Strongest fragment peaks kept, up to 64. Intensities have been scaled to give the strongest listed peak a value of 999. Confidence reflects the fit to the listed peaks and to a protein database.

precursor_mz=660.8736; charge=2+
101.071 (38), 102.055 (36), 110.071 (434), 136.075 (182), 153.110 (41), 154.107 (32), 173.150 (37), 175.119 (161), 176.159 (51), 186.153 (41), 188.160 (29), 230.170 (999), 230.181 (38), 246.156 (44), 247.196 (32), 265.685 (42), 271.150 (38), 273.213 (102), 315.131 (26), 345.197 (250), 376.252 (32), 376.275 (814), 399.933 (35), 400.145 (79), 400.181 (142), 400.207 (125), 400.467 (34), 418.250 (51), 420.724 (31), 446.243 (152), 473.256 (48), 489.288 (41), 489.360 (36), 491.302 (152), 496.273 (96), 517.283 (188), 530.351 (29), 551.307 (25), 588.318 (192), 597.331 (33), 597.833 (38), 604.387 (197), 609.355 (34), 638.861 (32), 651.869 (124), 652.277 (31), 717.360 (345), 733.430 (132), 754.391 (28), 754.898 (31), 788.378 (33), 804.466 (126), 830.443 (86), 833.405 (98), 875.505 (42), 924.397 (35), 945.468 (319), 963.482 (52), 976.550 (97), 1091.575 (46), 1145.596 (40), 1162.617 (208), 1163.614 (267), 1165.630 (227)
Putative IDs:
1. [+229.1629]-DTAAELDK[+229.1629] - 0.99
Mods: a TMT 6/10/11-plex tag on the N-terminus and a TMT 6/10/11-plex tag on K8 | Calculated mass: 1319.7338 Da | Mass error: -0.9 ppm | Intensity explained: 57% | Measured neutral mass: 1319.733 Da | Order not shown by the fragments: none
Peak identities:
101.071 38 n/a
102.055 36 immonium E
110.071 434 n/a
136.075 182 n/a
153.110 41 n/a
154.107 32 n/a
173.150 37 n/a
175.119 161 n/a
176.159 51 n/a
186.153 41 n/a
188.160 29 n/a
230.170 999 cleaved tag
230.181 38 n/a
246.156 44 n/a
247.196 32 n/a
265.685 42 n/a
271.150 38 n/a
273.213 102 n/a
315.131 26 n/a
345.197 250 b_1
376.252 32 n/a
376.275 814 y_1
399.933 35 n/a
400.145 79 n/a
400.181 142 n/a
400.207 125 n/a
400.467 34 n/a
418.250 51 a_2
420.724 31 n/a
446.243 152 b_2
473.256 48 n/a
489.288 41 a_3
489.360 36 n/a
491.302 152 y_2
496.273 96 n/a
517.283 188 b_3
530.351 29 n/a
551.307 25 n/a
588.318 192 b_4
597.331 33 n/a
597.833 38 n/a
604.387 197 y_3
609.355 34 n/a
638.861 32 n/a
651.869 124 precursor-H2O^2
652.277 31 n/a
717.360 345 b_5
733.430 132 y_4
754.391 28 n/a
754.898 31 n/a
788.378 33 n/a
804.466 126 y_5
830.443 86 b_6
833.405 98 n/a
875.505 42 y_6
924.397 35 n/a
945.468 319 b_7
963.482 52 n/a
976.550 97 y_7
1091.575 46 n/a
1145.596 40 n/a
1162.617 208 n/a
1163.614 267 n/a
1165.630 227 n/a

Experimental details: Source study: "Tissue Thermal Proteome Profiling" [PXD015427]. In terms of species, the sample is from Rattus norvegicus. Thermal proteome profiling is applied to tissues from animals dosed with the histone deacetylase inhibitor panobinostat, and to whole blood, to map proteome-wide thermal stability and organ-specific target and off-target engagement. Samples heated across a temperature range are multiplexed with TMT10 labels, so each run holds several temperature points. The protease here was trypsin. Instrument used: Q Exactive. Fragmentation used: HCD.